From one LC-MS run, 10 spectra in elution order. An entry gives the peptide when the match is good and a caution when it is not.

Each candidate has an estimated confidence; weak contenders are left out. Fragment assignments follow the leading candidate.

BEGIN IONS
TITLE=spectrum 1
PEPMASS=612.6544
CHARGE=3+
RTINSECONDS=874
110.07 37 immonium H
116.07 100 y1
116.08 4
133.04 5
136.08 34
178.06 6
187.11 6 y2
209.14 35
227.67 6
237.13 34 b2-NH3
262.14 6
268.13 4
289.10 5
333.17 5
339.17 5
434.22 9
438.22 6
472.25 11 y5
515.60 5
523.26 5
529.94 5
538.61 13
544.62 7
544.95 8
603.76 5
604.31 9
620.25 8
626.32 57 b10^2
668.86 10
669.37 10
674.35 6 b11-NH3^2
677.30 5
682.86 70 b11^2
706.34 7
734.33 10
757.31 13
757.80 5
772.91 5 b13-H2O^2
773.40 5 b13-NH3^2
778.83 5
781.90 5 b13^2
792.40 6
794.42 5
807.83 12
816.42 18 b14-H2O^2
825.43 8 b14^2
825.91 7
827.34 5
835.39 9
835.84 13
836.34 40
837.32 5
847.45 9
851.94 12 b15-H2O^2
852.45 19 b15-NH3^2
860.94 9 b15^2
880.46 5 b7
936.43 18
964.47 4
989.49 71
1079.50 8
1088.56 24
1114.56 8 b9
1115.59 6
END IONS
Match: RPLEQQQPHHIPTSAP, low, 60%

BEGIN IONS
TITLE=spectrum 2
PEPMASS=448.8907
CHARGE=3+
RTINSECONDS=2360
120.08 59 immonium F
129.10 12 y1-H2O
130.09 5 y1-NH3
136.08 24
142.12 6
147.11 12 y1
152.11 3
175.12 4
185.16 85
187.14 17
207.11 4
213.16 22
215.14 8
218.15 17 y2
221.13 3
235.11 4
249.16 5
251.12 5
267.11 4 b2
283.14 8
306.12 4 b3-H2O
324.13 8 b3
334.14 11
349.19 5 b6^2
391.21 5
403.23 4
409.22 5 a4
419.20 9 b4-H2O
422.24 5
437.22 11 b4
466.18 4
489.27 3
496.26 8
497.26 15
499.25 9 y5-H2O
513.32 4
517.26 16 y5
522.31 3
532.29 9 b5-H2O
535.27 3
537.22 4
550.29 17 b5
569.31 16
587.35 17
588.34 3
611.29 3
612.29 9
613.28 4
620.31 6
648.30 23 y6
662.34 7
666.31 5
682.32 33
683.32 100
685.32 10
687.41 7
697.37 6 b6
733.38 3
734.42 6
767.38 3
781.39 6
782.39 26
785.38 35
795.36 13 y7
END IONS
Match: EHGLIFMET(-h2o)SAK, low, 40%; else EHGLIFMETS(-h2o)AK, very low, 30%; else EHGLIFME(-h2o)TSAK, very low, 20%
Positional isomers that this scan does not fully resolve.

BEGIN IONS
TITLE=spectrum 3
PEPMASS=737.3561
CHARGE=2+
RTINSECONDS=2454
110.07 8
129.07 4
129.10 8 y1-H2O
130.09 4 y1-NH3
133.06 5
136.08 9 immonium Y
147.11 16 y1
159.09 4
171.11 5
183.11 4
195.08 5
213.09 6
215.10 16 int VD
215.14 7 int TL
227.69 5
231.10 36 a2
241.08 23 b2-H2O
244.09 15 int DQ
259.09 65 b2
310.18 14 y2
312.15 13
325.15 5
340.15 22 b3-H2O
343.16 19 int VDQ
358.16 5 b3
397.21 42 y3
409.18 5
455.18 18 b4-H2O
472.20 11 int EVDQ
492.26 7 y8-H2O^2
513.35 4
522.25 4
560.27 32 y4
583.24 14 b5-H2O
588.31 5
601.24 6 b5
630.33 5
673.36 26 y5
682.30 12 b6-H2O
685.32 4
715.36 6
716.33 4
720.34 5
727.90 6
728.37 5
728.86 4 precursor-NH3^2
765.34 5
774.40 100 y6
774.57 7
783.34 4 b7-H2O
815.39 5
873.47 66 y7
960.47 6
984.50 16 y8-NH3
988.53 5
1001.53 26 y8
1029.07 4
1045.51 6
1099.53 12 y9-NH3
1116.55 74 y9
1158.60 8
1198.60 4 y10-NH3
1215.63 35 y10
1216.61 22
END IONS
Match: EEVDQVTLYSYK, high, 99%

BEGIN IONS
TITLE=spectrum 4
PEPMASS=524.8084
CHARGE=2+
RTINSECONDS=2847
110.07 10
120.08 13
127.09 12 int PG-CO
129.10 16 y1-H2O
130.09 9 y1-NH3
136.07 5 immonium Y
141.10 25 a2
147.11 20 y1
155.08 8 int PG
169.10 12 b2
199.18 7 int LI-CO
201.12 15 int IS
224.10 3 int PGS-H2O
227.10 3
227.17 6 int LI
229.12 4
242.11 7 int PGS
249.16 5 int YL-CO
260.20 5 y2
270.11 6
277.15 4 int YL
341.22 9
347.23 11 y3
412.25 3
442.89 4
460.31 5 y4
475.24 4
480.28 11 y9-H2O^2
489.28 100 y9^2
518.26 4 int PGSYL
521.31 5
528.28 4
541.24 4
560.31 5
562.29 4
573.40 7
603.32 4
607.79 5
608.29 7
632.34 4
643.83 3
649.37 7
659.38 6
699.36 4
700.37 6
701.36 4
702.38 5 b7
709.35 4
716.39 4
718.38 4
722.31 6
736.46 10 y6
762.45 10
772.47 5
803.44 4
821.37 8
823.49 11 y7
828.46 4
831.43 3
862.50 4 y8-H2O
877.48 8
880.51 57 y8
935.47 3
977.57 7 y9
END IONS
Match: APGSYLISIK, fairly high, 90%

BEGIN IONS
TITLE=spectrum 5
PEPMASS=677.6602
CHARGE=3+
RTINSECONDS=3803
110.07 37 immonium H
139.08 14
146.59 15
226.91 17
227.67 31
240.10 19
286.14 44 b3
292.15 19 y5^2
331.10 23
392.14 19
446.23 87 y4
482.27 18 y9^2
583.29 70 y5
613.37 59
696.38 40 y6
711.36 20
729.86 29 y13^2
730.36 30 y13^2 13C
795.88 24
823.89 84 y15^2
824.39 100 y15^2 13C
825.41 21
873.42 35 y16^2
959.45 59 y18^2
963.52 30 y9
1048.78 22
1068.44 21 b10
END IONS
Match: LGDVGMAELC(cam)PGLLHPSSR plus a sodium ion in place of a proton (+21.982 Da), site not determined, low, 40%

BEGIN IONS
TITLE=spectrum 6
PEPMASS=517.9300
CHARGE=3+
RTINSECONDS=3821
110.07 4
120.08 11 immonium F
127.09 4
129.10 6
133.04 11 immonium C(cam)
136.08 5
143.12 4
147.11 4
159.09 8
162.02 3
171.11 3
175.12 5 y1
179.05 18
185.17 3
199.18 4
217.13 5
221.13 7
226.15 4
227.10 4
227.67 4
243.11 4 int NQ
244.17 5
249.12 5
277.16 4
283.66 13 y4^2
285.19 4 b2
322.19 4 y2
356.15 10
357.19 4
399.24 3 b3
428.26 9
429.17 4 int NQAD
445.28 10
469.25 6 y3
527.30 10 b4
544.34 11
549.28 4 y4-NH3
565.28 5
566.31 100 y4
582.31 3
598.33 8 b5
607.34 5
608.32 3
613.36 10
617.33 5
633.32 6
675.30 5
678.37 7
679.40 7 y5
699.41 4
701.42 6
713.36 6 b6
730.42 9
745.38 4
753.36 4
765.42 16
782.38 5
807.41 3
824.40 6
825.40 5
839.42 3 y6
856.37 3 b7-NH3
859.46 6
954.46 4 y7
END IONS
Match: IK(carb)NQADC(cam)IPFFR, low, 55%; else (carb)-IKNQADC(cam)IPFFR, very low, 35%
Positional isomers that this scan does not fully resolve.

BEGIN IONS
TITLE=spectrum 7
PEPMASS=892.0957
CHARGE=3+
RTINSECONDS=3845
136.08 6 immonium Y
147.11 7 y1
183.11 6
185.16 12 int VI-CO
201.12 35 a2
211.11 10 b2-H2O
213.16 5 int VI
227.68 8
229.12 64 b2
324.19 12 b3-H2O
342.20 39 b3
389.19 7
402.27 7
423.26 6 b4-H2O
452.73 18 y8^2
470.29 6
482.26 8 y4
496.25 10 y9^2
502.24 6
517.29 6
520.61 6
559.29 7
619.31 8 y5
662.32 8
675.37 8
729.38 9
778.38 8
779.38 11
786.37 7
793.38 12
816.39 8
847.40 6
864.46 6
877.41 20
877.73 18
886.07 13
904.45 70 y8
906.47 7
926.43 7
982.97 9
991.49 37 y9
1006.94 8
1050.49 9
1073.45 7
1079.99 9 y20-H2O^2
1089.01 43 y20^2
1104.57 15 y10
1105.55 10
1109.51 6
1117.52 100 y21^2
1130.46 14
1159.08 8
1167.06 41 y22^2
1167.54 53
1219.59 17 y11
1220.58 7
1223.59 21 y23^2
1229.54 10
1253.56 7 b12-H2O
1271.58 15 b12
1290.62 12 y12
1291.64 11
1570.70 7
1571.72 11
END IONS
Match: EVIVGPDTTSYSLADLSPSTHYTAK and a sodium ion in place of a proton (+21.982 Da), position not fixed by the fragments, fairly high, 90%

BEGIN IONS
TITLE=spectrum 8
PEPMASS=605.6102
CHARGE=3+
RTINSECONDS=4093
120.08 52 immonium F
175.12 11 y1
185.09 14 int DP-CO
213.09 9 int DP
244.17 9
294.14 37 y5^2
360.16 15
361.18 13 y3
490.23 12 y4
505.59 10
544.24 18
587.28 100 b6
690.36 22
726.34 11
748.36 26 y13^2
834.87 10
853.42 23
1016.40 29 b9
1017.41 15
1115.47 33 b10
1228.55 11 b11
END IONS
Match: FGDPLGYEDVIPEADR + a sodium ion in place of a proton (+21.982 Da) (site open), fairly high, 90%

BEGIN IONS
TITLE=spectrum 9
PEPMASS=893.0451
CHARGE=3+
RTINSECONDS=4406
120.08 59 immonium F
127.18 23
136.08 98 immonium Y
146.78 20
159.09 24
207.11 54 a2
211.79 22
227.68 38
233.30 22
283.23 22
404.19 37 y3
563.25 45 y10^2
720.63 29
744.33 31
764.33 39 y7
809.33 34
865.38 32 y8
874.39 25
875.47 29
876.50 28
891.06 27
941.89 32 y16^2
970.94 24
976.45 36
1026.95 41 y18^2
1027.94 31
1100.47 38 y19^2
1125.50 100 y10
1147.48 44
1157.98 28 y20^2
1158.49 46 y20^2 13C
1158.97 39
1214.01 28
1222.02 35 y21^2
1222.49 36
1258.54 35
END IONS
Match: YAQDFGLVEEAC(cam)FPYTGTDSPC(cam)K and a sodium ion in place of a proton (+21.982 Da), position not fixed by the fragments, low, 40%

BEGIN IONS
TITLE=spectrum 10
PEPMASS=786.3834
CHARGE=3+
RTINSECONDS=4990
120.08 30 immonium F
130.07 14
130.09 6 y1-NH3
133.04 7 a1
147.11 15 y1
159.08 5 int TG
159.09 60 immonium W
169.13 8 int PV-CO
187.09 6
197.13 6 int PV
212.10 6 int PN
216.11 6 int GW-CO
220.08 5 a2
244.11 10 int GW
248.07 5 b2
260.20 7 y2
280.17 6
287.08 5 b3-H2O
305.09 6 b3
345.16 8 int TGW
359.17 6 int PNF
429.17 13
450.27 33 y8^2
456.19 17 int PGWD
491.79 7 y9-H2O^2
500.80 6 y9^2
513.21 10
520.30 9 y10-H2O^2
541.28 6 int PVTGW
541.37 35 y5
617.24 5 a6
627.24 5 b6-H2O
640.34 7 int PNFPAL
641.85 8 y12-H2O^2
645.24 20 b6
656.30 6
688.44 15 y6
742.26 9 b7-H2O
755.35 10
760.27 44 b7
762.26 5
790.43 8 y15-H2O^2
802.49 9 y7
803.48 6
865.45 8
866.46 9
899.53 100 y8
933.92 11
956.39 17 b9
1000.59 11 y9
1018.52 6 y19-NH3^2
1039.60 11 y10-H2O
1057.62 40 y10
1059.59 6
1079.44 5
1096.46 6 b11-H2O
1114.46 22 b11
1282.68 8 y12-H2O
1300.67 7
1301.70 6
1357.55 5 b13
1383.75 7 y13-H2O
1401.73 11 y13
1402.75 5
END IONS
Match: C(cam)SGPGWDPVTGWGTPNFPALLK, high, 99%

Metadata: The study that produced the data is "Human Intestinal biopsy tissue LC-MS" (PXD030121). This one is from Homo sapiens. The sample: material: colon biopsy tissue; clinical group: severe ulcerative colitis; treatment: none (no infliximab history). Proteolytic enzyme: trypsin. The spectra come from Orbitrap Exploris 480, and fragmentation was by HCD.